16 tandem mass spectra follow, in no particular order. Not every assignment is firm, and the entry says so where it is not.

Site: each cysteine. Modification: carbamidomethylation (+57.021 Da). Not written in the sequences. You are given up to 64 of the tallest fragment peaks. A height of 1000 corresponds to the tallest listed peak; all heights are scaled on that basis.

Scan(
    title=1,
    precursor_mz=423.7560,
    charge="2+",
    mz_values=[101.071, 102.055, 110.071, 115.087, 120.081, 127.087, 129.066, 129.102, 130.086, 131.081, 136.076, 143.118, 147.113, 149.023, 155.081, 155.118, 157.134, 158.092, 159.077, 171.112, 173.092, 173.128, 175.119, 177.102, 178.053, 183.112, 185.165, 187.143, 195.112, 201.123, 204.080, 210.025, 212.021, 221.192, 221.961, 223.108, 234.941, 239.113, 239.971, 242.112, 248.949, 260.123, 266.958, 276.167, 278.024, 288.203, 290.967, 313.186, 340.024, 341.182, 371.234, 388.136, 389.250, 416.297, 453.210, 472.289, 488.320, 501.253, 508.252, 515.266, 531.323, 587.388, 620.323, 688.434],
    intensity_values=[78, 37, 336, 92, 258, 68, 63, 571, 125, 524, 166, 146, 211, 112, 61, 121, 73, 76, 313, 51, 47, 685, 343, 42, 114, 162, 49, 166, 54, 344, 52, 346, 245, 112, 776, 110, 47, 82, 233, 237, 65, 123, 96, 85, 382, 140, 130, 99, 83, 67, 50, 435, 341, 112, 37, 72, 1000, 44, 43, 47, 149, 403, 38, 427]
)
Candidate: SATVVITR
Conf.: very high
Precursor error: +0.4 ppm
Interpreted peaks:
m/z 131.081: a2
m/z 158.092: y1-NH3
m/z 159.077: b2
m/z 175.119: y1
m/z 242.112: b3-H2O
m/z 260.123: b3
m/z 276.167: y2
m/z 341.182: b4-H2O
m/z 389.250: y3
m/z 488.320: y4
m/z 587.388: y5
m/z 688.434: y6

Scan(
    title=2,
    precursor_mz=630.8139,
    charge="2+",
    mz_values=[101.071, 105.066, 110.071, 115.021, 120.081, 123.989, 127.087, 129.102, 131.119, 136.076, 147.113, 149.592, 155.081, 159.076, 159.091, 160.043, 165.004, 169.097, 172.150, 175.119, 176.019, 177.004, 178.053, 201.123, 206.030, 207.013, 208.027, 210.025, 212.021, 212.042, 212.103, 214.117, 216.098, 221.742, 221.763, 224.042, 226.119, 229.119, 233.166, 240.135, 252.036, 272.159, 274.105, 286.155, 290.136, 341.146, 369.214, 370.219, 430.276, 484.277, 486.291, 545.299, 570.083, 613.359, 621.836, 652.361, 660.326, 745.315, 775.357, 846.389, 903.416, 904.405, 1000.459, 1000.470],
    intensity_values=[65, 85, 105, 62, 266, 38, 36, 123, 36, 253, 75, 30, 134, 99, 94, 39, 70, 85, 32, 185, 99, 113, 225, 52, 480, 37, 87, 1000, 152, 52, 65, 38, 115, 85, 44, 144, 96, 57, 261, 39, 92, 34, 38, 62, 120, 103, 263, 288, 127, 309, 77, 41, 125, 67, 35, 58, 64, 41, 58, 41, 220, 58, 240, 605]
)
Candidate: FIPGADDDGVVR
Conf.: very high
Precursor error: -1.1 ppm
Interpreted peaks:
m/z 120.081: imm. F
m/z 175.119: y1
m/z 226.119: PGA internal
m/z 233.166: a2
m/z 341.146: PGAD internal
m/z 430.276: y4
m/z 545.299: y5
m/z 660.326: y6
m/z 775.357: y7
m/z 846.389: y8
m/z 903.416: y9
m/z 1000.470: y10

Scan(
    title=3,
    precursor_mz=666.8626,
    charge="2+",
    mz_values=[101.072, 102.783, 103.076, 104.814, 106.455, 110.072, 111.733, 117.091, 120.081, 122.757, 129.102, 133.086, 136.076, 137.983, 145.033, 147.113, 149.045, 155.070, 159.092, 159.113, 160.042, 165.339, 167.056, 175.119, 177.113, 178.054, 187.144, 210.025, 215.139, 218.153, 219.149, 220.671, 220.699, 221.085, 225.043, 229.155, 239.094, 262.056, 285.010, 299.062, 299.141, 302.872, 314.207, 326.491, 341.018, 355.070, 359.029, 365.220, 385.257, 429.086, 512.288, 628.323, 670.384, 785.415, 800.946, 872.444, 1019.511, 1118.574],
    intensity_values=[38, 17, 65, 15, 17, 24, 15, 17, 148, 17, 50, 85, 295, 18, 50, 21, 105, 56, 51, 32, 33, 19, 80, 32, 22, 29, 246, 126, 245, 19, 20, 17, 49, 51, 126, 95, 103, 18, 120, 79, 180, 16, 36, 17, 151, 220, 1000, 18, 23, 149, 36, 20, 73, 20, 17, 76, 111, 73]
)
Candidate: TLVFSDGLDLPR
Conf.: very high
Precursor error: +1.6 ppm
Interpreted peaks:
m/z 120.081: imm. F
m/z 175.119: y1
m/z 187.144: a2
m/z 215.139: b2
m/z 314.207: b3
m/z 385.257: y3
m/z 670.384: y6
m/z 785.415: y7
m/z 872.444: y8
m/z 1019.511: y9
m/z 1118.574: y10

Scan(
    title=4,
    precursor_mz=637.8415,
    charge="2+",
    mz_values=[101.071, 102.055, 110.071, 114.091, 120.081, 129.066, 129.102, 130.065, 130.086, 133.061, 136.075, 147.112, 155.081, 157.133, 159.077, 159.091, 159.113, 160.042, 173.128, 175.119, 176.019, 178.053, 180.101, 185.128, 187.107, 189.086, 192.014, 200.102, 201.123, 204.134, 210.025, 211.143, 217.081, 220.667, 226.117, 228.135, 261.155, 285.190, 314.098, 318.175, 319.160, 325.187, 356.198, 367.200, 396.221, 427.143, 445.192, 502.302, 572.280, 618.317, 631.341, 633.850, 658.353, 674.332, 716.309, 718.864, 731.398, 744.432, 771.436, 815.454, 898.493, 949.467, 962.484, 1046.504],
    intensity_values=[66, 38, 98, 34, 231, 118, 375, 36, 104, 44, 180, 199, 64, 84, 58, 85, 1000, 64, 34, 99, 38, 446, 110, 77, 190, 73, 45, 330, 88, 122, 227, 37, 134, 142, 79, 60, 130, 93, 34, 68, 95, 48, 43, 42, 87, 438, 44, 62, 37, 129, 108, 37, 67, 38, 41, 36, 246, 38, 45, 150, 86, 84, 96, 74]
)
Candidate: AGALM[Oxidation]AIEQINK
Conf.: very high
Precursor error: -1.2 ppm
Interpreted peaks:
m/z 101.071: a2
m/z 102.055: imm. E
m/z 129.066: b2
m/z 129.102: y1-H2O
m/z 130.086: y1-NH3
m/z 147.112: y1
m/z 200.102: b3
m/z 261.155: y2
m/z 396.221: b5-CH4SO
m/z 502.302: y4
m/z 631.341: y5
m/z 744.432: y6
m/z 815.454: y7
m/z 898.493: y8-CH4SO
m/z 962.484: y8

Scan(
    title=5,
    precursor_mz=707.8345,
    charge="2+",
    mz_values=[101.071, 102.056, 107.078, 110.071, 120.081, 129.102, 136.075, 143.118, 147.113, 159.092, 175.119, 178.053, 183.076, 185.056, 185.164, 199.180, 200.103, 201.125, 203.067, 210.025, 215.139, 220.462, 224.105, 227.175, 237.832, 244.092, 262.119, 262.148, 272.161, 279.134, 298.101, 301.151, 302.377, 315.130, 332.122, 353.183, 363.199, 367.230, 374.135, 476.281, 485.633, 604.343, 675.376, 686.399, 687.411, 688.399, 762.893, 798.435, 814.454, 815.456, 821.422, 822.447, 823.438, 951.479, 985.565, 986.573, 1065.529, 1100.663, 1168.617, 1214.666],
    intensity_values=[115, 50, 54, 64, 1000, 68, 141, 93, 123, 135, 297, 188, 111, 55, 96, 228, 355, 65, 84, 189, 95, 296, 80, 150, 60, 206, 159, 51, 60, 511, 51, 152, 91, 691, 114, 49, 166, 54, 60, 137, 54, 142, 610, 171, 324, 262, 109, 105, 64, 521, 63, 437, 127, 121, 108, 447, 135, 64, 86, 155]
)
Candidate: DSFNEFAQLTSR
Conf.: very high
Precursor error: +1.4 ppm
Interpreted peaks:
m/z 101.071: imm. Q
m/z 102.056: imm. E
m/z 120.081: imm. F
m/z 175.119: y1
m/z 185.056: b2-H2O
m/z 203.067: b2
m/z 262.148: y2
m/z 332.122: b3-H2O
m/z 363.199: y3
m/z 476.281: y4
m/z 604.343: y5
m/z 675.376: y6
m/z 822.447: y7
m/z 951.479: y8
m/z 1065.529: y9

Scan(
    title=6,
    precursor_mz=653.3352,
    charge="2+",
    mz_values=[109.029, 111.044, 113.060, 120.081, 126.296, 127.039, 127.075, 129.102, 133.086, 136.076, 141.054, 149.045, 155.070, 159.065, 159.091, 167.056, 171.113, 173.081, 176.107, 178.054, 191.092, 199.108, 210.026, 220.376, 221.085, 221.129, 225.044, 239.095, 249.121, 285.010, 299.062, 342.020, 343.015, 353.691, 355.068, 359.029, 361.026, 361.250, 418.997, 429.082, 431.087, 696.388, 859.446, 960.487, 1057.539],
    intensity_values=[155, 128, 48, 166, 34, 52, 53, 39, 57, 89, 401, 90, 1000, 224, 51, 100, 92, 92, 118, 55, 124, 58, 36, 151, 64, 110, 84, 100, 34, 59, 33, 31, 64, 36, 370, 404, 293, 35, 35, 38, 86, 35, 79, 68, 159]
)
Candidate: FTPTYLNFFR
Conf.: high
Precursor error: +0.4 ppm
Interpreted peaks:
m/z 120.081: imm. F
m/z 136.076: imm. Y
m/z 221.129: a2
m/z 249.121: b2
m/z 859.446: y6
m/z 960.487: y7
m/z 1057.539: y8

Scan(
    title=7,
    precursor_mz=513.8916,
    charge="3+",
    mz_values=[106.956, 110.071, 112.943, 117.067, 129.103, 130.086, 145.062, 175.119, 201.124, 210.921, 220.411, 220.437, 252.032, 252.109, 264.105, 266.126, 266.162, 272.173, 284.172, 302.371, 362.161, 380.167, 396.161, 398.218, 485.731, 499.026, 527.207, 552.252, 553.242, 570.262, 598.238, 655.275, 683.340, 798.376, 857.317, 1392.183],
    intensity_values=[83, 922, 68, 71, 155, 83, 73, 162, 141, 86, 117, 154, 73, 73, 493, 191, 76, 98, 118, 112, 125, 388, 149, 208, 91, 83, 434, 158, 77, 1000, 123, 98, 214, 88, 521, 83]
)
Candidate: HQNM[Oxidation]AGSDIGDNHK
Conf.: very high
Precursor error: -0.2 ppm
Interpreted peaks:
m/z 110.071: imm. H
m/z 117.067: GS-CO internal
m/z 129.103: y1-H2O
m/z 130.086: y1-NH3
m/z 145.062: GS internal
m/z 252.109: NH internal
m/z 264.105: b4(2+)
m/z 266.126: b2
m/z 266.162: y2-H2O
m/z 284.172: y2
m/z 362.161: b3-H2O
m/z 380.167: b3
m/z 398.218: y3
m/z 527.207: b4
m/z 552.252: y5-H2O
m/z 553.242: y5-NH3
m/z 570.262: y5
m/z 598.238: b5
m/z 655.275: b6
m/z 683.340: y6
m/z 798.376: y7
m/z 857.317: b8

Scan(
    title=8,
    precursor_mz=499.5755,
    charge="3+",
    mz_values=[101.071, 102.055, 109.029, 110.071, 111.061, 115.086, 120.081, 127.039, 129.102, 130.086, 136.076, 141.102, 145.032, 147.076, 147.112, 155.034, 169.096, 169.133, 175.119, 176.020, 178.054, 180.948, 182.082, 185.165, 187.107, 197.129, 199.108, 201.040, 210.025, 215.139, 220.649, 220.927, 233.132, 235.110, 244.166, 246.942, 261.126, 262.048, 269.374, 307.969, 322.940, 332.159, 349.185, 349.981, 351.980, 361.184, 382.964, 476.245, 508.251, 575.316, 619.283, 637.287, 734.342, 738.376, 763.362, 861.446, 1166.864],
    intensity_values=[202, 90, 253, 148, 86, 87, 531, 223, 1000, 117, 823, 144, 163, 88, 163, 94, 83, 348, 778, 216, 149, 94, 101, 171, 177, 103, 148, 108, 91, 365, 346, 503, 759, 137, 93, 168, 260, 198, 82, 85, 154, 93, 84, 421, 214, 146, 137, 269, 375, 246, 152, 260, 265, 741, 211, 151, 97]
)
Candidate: KRFDESPEFADR
Conf.: high
Precursor error: -0.6 ppm
Interpreted peaks:
m/z 102.055: imm. E
m/z 120.081: imm. F
m/z 175.119: y1
m/z 361.184: y3
m/z 508.251: y4
m/z 619.283: y5-H2O
m/z 637.287: y5
m/z 734.342: y6
m/z 763.362: b6

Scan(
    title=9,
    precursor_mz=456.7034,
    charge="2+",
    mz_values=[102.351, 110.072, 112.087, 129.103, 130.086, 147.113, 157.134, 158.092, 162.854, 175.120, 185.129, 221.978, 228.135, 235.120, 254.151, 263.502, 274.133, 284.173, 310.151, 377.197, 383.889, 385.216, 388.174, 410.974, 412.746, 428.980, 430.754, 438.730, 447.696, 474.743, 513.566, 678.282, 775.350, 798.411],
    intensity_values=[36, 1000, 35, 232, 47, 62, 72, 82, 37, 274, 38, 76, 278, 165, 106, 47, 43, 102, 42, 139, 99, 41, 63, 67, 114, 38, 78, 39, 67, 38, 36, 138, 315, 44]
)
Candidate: HPGEDMAR
Conf.: high
Precursor error: +0.3 ppm
Interpreted peaks:
m/z 110.072: imm. H
m/z 112.087: imm. R-NH3
m/z 158.092: y1-NH3
m/z 175.120: y1
m/z 235.120: b2
m/z 274.133: b3-H2O
m/z 377.197: y3
m/z 388.174: y7(2+)
m/z 447.696: precursor-H2O(2+)
m/z 775.350: y7

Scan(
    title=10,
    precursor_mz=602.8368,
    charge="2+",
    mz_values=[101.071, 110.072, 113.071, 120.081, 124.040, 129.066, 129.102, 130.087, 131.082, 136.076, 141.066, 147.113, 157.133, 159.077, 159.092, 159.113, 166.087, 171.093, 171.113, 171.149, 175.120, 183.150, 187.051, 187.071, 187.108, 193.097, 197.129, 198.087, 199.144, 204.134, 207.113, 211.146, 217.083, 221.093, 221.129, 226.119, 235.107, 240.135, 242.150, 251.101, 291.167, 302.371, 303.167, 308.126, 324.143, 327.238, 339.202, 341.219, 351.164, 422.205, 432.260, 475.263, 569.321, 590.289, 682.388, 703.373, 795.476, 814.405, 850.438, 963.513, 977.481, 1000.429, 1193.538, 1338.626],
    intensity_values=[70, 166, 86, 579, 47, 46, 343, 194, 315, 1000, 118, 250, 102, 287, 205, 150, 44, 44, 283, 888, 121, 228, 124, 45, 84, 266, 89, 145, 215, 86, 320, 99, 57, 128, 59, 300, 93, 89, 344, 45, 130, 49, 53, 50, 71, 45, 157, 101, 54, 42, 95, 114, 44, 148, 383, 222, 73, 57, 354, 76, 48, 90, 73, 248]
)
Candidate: LGALFLDTAQR
Conf.: very high
Precursor error: -1.8 ppm
Interpreted peaks:
m/z 101.071: imm. Q
m/z 120.081: imm. F
m/z 171.113: b2
m/z 175.120: y1
m/z 242.150: b3
m/z 475.263: y4
m/z 590.289: y5
m/z 703.373: y6
m/z 850.438: y7
m/z 963.513: y8

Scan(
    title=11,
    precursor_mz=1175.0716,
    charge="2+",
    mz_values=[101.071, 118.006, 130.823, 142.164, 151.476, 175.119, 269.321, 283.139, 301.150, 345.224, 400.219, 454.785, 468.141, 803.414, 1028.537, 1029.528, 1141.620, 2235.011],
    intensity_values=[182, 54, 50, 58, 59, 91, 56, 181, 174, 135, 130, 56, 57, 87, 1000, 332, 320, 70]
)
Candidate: ATQVYDQDTWLPQETLDAVR
Conf.: high
Precursor error: +0.1 ppm
Interpreted peaks:
m/z 101.071: imm. Q
m/z 175.119: y1
m/z 283.139: b3-H2O
m/z 301.150: b3
m/z 345.224: y3
m/z 400.219: b4
m/z 1028.537: y9
m/z 1141.620: y10

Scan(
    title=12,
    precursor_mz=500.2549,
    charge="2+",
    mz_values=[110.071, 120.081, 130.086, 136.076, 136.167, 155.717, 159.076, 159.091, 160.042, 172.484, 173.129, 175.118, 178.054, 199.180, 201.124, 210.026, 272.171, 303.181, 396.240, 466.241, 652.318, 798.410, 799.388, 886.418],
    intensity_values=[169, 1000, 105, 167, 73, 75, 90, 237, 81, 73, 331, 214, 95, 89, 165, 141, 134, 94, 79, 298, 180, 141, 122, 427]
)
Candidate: ISFWYGAR
Conf.: very high
Precursor error: -2.2 ppm
Interpreted peaks:
m/z 120.081: imm. F
m/z 136.076: imm. Y
m/z 159.091: imm. W
m/z 173.129: a2
m/z 175.118: y1
m/z 201.124: b2
m/z 303.181: y3
m/z 466.241: y4
m/z 652.318: y5
m/z 799.388: y6
m/z 886.418: y7

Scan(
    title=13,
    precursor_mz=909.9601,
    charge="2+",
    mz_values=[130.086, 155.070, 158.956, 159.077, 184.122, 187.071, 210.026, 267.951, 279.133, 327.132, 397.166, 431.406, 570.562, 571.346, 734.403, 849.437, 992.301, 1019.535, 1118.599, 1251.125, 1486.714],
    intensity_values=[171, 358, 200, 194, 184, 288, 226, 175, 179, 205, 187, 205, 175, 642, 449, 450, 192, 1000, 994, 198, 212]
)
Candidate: DAGTQEVVGIDYPDLVK
Conf.: high
Precursor error: +0.5 ppm
Interpreted peaks:
m/z 130.086: y1-NH3
m/z 159.077: a2
m/z 187.071: b2
m/z 327.132: b4-H2O
m/z 571.346: y5
m/z 734.403: y6
m/z 849.437: y7
m/z 1019.535: y9
m/z 1118.599: y10

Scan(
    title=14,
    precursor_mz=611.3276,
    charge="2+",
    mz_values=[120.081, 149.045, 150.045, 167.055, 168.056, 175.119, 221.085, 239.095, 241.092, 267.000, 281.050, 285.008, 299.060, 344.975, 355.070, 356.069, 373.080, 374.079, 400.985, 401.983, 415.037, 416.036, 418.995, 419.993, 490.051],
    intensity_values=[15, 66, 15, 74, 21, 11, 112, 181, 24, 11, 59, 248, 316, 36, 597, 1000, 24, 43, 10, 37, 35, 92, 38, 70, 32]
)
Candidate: ASDALVDYVLR
Conf.: low
Interpreted peaks:
m/z 175.119: y1

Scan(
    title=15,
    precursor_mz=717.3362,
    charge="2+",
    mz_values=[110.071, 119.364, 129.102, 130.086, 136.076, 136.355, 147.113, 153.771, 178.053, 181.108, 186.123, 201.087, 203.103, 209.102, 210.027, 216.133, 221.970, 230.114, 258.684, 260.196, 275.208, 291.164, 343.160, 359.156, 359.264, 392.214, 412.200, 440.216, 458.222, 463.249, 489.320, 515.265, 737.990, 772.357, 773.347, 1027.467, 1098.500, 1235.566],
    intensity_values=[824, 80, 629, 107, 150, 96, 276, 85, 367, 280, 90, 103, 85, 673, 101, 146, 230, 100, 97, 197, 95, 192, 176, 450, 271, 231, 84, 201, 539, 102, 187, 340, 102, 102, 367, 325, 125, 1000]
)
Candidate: TPHASADQYATSGK
Conf.: very high
Precursor error: -0.3 ppm
Interpreted peaks:
m/z 110.071: imm. H
m/z 129.102: y1-H2O
m/z 130.086: y1-NH3
m/z 136.076: imm. Y
m/z 147.113: y1
m/z 186.123: y2-H2O
m/z 230.114: ASA internal
m/z 291.164: y3
m/z 392.214: y4
m/z 463.249: y5
m/z 1027.467: y10
m/z 1098.500: y11
m/z 1235.566: y12

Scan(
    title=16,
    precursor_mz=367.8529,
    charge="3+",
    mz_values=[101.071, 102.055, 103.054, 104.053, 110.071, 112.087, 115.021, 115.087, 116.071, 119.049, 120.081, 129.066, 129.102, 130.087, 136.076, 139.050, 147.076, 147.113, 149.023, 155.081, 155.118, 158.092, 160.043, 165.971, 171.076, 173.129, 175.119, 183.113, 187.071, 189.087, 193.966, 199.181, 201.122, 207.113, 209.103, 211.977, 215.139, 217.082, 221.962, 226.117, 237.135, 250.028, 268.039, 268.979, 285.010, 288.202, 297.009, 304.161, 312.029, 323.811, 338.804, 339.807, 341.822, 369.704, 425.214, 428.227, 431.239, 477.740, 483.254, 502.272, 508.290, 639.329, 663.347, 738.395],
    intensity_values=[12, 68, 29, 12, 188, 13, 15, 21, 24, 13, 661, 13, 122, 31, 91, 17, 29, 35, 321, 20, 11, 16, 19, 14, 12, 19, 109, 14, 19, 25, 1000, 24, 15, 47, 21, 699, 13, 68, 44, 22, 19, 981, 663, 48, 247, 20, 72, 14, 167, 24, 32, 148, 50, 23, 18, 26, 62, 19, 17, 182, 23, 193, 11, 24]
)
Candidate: FSEVHAAQGR
Conf.: very high
Precursor error: +0.5 ppm
Interpreted peaks:
m/z 101.071: imm. Q
m/z 102.055: imm. E
m/z 110.071: imm. H
m/z 112.087: imm. R-NH3
m/z 120.081: imm. F
m/z 158.092: y1-NH3
m/z 175.119: y1
m/z 207.113: a2
m/z 369.704: y7(2+)
m/z 425.214: y8-H2O(2+)
m/z 431.239: y4
m/z 477.740: y9(2+)
m/z 502.272: y5
m/z 639.329: y6
m/z 738.395: y7

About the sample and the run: The digestion used trypsin. MS/MS acquired on Orbitrap Fusion. Fragment m/z values are singly charged equivalents where a charge could be assigned, and as recorded otherwise.